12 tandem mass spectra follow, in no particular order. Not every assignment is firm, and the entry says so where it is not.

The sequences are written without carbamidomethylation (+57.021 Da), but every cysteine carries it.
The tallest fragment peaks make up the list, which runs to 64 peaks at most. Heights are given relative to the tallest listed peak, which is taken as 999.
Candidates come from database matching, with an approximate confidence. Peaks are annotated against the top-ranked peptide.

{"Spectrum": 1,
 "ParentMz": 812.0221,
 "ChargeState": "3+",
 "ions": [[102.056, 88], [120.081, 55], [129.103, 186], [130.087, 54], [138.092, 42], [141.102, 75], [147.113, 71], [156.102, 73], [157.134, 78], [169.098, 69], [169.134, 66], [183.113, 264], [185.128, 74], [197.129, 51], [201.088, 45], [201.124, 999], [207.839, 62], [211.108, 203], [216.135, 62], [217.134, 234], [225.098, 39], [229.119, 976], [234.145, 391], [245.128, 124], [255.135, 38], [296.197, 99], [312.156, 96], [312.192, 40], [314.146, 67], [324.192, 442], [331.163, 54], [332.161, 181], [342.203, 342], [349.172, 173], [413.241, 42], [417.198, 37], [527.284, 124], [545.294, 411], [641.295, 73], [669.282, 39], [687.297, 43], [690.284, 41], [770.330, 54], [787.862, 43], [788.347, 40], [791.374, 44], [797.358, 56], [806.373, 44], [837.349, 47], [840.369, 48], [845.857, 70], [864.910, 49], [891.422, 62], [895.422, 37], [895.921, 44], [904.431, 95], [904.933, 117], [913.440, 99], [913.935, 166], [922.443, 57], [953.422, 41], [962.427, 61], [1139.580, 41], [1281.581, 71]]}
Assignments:
201.124	a2
229.119	b2
324.192	b3-H2O
545.294	y5
234.145	y2
342.203	b3
217.134	PF-CO internal
211.108	b2-H2O
129.103	y1-H2O
349.172	y3
527.284	y5-H2O
245.128	PF internal
312.156	PVD internal
102.056	a1
157.134	LA-CO internal
141.102	AP-CO internal
185.128	LA internal
147.113	y1
169.098	AP internal
169.134	PV-CO internal
216.135	y2-H2O
962.427	y17-H3PO4++
120.081	imm. F
130.087	y1-NH3
331.163	y3-H2O
197.129	PV internal
840.369	y15-H3PO4++
413.241	b4
225.098	SH internal
Possible sequences:
1) EVLAPFS[Phospho]MSHTNGRTT[Phospho]PVDSK (confidence 20%)
2) EVLAPFSMS[Phospho]HTNGRTT[Phospho]PVDSK (confidence 15%)
3) EVLAPFSMSHT[Phospho]NGRTT[Phospho]PVDSK (confidence 10%)
4) EVLAPFSMSHTNGRT[Phospho]T[Phospho]PVDSK (confidence 10%)
5) none of these (confidence 45%)

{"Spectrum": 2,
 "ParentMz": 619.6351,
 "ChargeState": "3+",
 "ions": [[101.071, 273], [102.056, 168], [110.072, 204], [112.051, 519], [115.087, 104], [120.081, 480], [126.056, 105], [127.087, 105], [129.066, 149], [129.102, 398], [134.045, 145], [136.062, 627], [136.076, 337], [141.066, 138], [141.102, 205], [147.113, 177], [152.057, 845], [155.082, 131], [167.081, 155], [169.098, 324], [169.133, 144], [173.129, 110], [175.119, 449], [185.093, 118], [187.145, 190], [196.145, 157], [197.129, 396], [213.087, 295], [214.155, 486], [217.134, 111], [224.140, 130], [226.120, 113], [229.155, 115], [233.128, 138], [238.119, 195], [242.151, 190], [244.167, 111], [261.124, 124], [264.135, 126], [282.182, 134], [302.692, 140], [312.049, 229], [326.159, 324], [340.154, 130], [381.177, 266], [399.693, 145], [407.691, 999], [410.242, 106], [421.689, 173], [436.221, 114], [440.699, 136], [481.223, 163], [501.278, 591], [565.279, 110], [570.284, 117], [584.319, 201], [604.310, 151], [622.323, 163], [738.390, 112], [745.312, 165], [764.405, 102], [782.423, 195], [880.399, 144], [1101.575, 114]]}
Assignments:
501.278	y4
214.155	a2
175.119	y1
101.071	a1
381.177	PDPA internal
584.319	y5-H3PO4
782.423	y7-H3PO4
242.151	b2
622.323	b6
604.310	b6-H2O
880.399	y7
440.699	y7++
282.182	PAL internal
224.140	b2-H2O
436.221	b4-H2O
410.242	PALQ internal
Possible sequences:
1) QLPDPALQNPTT[Phospho]PTQR (confidence 90%)
Error: +0.3 ppm; Matched intensity: 26%

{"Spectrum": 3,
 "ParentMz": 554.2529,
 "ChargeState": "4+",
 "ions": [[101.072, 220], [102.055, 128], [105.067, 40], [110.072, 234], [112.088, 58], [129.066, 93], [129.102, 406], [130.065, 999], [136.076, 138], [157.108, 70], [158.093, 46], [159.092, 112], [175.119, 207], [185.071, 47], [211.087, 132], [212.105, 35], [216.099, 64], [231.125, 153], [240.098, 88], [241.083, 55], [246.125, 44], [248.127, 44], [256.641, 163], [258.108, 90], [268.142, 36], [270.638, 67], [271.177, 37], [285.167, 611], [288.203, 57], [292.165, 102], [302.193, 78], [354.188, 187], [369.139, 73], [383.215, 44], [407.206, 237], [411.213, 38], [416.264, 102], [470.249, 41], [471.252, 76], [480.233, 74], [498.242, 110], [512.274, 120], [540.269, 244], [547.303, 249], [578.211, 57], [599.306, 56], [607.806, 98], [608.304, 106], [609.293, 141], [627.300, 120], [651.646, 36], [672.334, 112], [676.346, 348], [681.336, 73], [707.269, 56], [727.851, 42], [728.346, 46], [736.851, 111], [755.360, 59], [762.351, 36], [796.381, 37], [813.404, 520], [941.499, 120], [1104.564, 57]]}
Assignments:
285.167	b2
813.404	y6
676.346	y5
547.303	y4
540.269	b4-H3PO4
407.206	y6++
110.072	imm. H
101.072	imm. Q
175.119	y1
354.188	b3-H3PO4
136.076	imm. Y
102.055	imm. E
941.499	y7
627.300	b5-H3PO4
672.334	y10-H2O++
159.092	imm. W
736.851	y11-NH3++
608.304	y9-NH3++
292.165	YK internal
416.264	y3
607.806	y9-H2O++
258.108	QE internal
240.098	QE-H2O internal
471.252	y7++
681.336	y10++
157.108	y1-H2O
270.638	b4-H3PO4++
216.099	SQ internal
755.360	b6-H3PO4
112.088	imm. R-NH3
288.203	y2
1104.564	y8
707.269	b5-H2O
158.093	y1-NH3
796.381	y6-NH3
271.177	y2-NH3
268.142	b2-NH3
Possible sequences:
1) RQS[Phospho]WSQEQYKHEMQLR (confidence 99%)
Error: -0.6 ppm; Matched intensity: 62%

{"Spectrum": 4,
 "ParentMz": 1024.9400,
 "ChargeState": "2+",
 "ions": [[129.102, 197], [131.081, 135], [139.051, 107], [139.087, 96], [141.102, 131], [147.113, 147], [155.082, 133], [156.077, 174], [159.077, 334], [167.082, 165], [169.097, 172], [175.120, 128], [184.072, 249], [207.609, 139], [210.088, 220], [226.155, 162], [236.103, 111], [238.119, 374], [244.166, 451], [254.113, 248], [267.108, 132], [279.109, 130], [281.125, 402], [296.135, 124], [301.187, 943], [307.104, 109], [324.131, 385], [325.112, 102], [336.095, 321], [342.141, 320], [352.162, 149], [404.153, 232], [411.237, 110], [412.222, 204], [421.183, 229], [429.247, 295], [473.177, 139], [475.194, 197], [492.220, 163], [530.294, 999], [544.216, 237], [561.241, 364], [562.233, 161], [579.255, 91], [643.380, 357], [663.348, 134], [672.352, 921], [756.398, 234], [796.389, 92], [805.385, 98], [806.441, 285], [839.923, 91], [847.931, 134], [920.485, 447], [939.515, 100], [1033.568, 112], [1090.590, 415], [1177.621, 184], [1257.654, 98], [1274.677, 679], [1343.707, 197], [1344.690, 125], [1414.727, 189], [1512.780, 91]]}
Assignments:
530.294	y5
301.187	y3
672.352	y13-H3PO4++
1274.677	y12
244.166	y2
920.485	y8
1090.590	y10
643.380	y6
159.077	b2
336.095	PAS[Phospho] internal
342.141	b4-H3PO4
429.247	y4
806.441	y7
756.398	y15-H3PO4++
412.222	y4-NH3
129.102	y1-H2O
1343.707	y13-H3PO4
1414.727	y14-H3PO4
1177.621	y11
169.097	PA internal
226.155	y2-H2O
147.113	y1
131.081	a2
155.082	GP internal
141.102	PA-CO internal
1033.568	y9
411.237	y4-H2O
805.385	y15++
1257.654	y12-NH3
Possible sequences:
1) GTS[Phospho]NPAS[Phospho]PSGLNYITQGPK (confidence 95%)
Error: +0.1 ppm; Matched intensity: 60%

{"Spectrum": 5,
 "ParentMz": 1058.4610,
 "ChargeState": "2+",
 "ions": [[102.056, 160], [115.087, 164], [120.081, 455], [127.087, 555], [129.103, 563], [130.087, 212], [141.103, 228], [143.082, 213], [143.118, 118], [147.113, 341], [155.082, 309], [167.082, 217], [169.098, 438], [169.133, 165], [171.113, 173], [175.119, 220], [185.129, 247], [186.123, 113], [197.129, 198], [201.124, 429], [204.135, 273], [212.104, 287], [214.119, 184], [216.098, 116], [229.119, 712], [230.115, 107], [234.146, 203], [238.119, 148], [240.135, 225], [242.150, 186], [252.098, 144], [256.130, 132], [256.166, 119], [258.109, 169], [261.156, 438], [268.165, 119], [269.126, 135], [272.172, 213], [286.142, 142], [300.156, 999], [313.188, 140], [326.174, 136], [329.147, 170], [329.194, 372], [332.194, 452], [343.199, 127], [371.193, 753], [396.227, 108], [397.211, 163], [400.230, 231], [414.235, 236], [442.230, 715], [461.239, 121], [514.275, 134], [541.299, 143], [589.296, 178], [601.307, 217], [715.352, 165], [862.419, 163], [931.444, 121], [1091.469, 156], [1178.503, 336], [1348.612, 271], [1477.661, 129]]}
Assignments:
300.156	b3
371.193	b4
442.230	b5
229.119	b2
127.087	GP-CO internal
120.081	imm. F
201.124	a2
329.194	y3
1178.503	y11-H3PO4
155.082	GP internal
1348.612	y13-H3PO4
185.129	LA internal
414.235	a5
400.230	y4
175.119	y1
601.307	y6
272.172	y2
143.082	AA internal
242.150	AAV internal
214.119	AAA internal
171.113	AV internal
715.352	y7
115.087	AA-CO internal
862.419	y8
102.056	imm. E
1091.469	y10-H3PO4
541.299	b6
286.142	VEG internal
313.188	AAAV internal
514.275	y5
1477.661	y14-H3PO4
343.199	a4
931.444	y9-H3PO4
256.166	LAA internal
143.118	AV-CO internal
Possible sequences:
1) DLAAAVEGLSCS[Phospho]FNSNAGPR (confidence 95%)
Error: -0.8 ppm; Matched intensity: 61%

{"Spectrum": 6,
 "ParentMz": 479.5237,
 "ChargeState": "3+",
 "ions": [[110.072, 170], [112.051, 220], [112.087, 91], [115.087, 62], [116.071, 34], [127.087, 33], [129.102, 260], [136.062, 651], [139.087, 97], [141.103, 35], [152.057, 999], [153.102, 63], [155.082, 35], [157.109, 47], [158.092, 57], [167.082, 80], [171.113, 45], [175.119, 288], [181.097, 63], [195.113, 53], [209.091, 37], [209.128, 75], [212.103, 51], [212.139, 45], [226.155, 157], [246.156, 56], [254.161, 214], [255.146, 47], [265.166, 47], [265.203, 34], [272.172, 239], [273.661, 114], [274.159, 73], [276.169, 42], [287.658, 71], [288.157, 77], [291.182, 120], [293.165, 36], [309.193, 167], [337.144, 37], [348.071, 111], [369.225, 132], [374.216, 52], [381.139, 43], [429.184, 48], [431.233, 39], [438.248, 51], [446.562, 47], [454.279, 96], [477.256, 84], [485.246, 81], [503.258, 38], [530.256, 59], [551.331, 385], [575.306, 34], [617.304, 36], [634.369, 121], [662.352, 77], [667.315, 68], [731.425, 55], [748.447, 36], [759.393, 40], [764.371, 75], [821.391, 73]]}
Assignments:
175.119	y1
272.172	y2
254.161	y2-H2O
110.072	imm. H
369.225	y3
112.087	imm. R-NH3
288.157	y5-H3PO4++
158.092	y1-NH3
438.248	y4-H3PO4
429.184	y7++
157.109	y1-H2O
255.146	y2-NH3
759.393	y7-H3PO4
337.144	y5++
575.306	y5-H3PO4
Possible sequences:
1) EDM[Oxidation]STPSHS[Phospho]PPR (confidence 99%)
Error: +3.7 ppm; Matched intensity: 22%

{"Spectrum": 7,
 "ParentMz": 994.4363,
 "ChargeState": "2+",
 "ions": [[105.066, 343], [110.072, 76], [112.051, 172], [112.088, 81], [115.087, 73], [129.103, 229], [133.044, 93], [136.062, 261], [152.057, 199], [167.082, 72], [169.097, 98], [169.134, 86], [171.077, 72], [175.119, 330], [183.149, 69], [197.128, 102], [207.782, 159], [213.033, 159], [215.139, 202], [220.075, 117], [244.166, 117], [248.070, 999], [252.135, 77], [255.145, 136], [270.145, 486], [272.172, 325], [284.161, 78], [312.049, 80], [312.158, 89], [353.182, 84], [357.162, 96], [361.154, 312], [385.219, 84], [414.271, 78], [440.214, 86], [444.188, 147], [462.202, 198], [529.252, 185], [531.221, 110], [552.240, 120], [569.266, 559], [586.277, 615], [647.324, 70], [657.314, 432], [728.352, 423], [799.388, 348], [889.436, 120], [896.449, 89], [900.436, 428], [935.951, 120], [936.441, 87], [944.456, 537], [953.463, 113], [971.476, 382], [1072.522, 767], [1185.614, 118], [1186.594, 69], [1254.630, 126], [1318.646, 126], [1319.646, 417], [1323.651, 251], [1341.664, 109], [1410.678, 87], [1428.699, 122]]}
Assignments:
248.070	b2
1072.522	y11
586.277	y5
657.314	y6
900.436	y9
728.352	y7
971.476	y10
799.388	y8
175.119	y1
272.172	y2
361.154	b3
215.139	LT internal
462.202	b4
529.252	y4
444.188	b4-H2O
255.145	y2-NH3
1254.630	y13-H3PO4
1428.699	y15-H3PO4
1185.614	y12
220.075	a2
953.463	y10-H2O
531.221	b5-H2O
1341.664	y14-H3PO4
197.128	LT-H2O internal
133.044	imm. C(cam)
112.088	imm. R-NH3
Possible sequences:
1) SCLTSSS[Phospho]ITATAAAGPCPR (confidence 85%)
2) SCLTSS[Phospho]SITATAAAGPCPR (confidence 10%)
Error: +2.0 ppm; Matched intensity: 55%

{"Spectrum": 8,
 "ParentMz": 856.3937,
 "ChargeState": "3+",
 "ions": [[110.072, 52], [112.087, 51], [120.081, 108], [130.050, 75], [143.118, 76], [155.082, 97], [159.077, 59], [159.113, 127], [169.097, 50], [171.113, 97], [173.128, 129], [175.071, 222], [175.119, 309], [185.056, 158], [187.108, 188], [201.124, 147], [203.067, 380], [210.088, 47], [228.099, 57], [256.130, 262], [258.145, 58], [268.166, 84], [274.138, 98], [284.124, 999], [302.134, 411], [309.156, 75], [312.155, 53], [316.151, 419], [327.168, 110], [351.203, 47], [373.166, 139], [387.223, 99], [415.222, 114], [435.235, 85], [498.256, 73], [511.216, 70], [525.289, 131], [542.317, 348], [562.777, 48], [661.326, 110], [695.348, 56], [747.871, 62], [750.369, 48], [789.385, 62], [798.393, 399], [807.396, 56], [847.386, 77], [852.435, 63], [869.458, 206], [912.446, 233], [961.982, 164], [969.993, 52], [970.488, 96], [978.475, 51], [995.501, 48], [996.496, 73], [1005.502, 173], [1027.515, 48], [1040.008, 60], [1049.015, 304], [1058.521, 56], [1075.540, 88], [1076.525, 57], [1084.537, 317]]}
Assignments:
284.124	b3-H2O
302.134	b3
798.393	y14-H3PO4++
203.067	b2
542.317	y4
1084.537	y20-H3PO4++
175.119	y1
1049.015	y19-H3PO4++
912.446	y16-H3PO4++
175.071	a2
869.458	y7
187.108	SV internal
1005.502	y18-H3PO4++
961.982	y17-H3PO4++
185.056	b2-H2O
373.166	b4
525.289	y4-NH3
159.113	SV-CO internal
415.222	SVLD internal
387.223	SSVL internal
274.138	a3
171.113	VA internal
435.235	y7++
847.386	y14++
143.118	VA-CO internal
498.256	y9-H3PO4++
852.435	y7-NH3
747.871	y13-H3PO4++
159.077	AS internal
258.145	SVA internal
695.348	PTEPNR internal
112.087	imm. R-NH3
169.097	SV-H2O internal
995.501	y9-H3PO4
562.777	y10-H3PO4++
Possible sequences:
1) DSVASSVLDTLQEEGS[Phospho]PTEPNRR (confidence 99%)
Error: +1.7 ppm; Matched intensity: 70%

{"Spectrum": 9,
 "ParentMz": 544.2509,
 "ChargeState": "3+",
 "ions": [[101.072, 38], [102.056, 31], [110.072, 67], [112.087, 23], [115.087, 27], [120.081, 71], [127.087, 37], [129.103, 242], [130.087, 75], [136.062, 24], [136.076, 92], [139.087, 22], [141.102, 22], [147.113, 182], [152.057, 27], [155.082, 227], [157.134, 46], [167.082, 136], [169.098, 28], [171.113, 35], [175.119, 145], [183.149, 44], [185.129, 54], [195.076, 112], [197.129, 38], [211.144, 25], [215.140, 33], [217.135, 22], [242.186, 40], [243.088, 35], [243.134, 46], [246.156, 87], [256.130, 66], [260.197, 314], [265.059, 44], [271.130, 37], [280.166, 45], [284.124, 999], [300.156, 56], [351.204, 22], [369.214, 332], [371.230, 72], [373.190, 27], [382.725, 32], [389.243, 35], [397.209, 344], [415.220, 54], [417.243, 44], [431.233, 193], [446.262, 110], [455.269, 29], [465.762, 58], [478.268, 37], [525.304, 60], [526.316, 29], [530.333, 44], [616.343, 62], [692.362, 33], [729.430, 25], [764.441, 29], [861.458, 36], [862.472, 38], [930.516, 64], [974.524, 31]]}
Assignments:
175.119	y1
110.072	imm. H
930.516	y8-H3PO4
465.762	y8-H3PO4++
417.243	y3
530.333	y4
101.072	a2
382.725	y6++
102.056	imm. E
764.441	y6
112.087	imm. R-NH3
Possible sequences:
1) GAPS[Phospho]PLPS[Phospho]PHLLER (confidence 90%)
Error: -0.5 ppm; Matched intensity: 10%

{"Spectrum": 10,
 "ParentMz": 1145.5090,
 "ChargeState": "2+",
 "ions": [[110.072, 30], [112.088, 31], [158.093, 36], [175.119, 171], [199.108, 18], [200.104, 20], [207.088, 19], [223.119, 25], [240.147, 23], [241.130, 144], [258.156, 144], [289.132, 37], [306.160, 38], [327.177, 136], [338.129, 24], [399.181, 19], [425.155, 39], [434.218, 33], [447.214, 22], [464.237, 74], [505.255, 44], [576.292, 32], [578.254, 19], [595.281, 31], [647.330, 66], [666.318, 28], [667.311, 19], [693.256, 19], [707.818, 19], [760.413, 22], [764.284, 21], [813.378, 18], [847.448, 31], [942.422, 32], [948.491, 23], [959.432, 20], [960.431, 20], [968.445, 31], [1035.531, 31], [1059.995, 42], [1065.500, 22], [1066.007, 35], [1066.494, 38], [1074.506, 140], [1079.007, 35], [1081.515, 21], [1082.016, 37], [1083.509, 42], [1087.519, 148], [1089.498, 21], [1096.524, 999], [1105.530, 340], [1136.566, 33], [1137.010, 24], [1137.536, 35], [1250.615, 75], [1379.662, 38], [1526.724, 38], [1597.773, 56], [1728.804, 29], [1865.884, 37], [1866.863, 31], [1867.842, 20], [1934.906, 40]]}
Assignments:
1096.524	parent-H3PO4++
175.119	y1
241.130	b2-NH3
258.156	b2
327.177	b3-H3PO4
1250.615	y12
464.237	b4-H3PO4
647.330	y6
1597.773	y15
505.255	y4
1934.906	y18-H3PO4
425.155	b3
1526.724	y14
1379.662	y13
306.160	y2
1865.884	y17
289.132	y2-NH3
158.093	y1-NH3
1136.566	y11
434.218	y3
576.292	y5
942.422	b8-H3PO4
847.448	y8
1035.531	y10
595.281	b5-H3PO4
112.088	imm. R-NH3
110.072	imm. H
1728.804	y16
666.318	b6-H3PO4
948.491	y9
240.147	b2-H2O
760.413	y7
764.284	b6
200.104	AQ internal
693.256	b5
813.378	b7-H3PO4
Possible sequences:
1) TRS[Phospho]HMAFENTSTSIAAAQMR (confidence 85%)
2) T[Phospho]RSHMAFENTSTSIAAAQMR (confidence 15%)
Error: +0.1 ppm; Matched intensity: 68%

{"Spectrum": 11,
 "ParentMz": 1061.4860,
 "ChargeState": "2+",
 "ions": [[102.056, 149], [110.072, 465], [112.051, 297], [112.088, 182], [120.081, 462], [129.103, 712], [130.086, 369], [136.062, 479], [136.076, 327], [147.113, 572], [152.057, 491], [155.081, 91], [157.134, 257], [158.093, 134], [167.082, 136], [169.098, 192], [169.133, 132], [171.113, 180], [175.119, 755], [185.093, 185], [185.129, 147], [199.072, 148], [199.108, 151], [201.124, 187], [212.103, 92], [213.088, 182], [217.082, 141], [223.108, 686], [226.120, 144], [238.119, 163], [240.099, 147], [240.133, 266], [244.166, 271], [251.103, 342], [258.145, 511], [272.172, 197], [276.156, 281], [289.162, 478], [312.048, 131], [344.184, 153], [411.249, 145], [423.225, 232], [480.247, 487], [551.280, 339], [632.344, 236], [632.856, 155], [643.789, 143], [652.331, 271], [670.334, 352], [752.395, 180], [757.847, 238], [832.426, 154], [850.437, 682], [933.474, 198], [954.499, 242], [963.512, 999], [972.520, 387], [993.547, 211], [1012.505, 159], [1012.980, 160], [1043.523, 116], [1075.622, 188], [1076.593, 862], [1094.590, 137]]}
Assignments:
129.103	y1-H2O
850.437	y8
147.113	y1
258.145	y2-H2O
480.247	y4
120.081	imm. F
130.086	y1-NH3
670.334	b8-H3PO4
551.280	y5
276.156	y2
652.331	y6
423.225	y3
993.547	b11-H3PO4
933.474	y9-H3PO4
112.088	imm. R-NH3
1012.505	parent-H3PO4++
832.426	y8-H2O
102.056	imm. E
Possible sequences:
1) T[Phospho]GSTAGGRPIIT[Phospho]PTTAGFEK (confidence 40%)
2) TGST[Phospho]AGGRPIIT[Phospho]PTTAGFEK (confidence 25%)
3) TGS[Phospho]TAGGRPIIT[Phospho]PTTAGFEK (confidence 20%)
4) none of these (confidence 15%)

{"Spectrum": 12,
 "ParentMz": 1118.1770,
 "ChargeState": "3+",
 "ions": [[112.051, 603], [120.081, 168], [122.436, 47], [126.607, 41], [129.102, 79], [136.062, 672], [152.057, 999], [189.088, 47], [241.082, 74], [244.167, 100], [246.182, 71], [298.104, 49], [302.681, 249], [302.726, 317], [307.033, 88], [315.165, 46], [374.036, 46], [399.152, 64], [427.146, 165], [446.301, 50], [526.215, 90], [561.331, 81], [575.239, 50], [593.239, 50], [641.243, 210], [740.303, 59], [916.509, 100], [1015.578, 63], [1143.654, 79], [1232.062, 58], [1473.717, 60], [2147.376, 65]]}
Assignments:
120.081	imm. F
916.509	y10
561.331	y5
1143.654	y13
129.102	y1-H2O
246.182	y2
1015.578	y11
575.239	b6-H2O
446.301	y4
593.239	b6
189.088	b2
Possible sequences:
1) STSESTPT[Phospho]PTT[Phospho]PAFAATATSAAGAVAAAAADLSVK (confidence 10%)
2) STSESTPT[Phospho]PTTPAFAATATS[Phospho]AAGAVAAAAADLSVK (confidence 10%)
3) STSESTPTPTT[Phospho]PAFAATATS[Phospho]AAGAVAAAAADLSVK (confidence 5%)
4) none of these (confidence 75%)

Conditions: Species of origin: Neurospora crassa. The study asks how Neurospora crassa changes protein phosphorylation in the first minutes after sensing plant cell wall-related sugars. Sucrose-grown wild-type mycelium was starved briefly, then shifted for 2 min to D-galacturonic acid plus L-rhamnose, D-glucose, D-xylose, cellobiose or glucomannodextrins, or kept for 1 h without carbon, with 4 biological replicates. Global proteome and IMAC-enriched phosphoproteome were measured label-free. Digestion of the proteins employed trypsin. MS instrument: Q Exactive.